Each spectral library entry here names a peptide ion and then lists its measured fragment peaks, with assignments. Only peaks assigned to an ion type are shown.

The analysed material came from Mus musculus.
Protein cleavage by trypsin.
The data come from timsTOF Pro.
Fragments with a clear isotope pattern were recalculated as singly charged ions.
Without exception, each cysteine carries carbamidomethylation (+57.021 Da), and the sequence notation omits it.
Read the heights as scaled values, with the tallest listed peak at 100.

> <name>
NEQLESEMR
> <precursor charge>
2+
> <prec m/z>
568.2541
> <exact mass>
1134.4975
Mass	Int. (%)	Ion
438.200	18	y(7)-17^2
511.231	12	y(8)^2
522.235	34	y(4)
651.277	78	y(5)
764.361	100	y(6)
875.391	15	y(7)-17
892.423	65	y(7)
1003.462	15	y(8)-18
Probability: 99%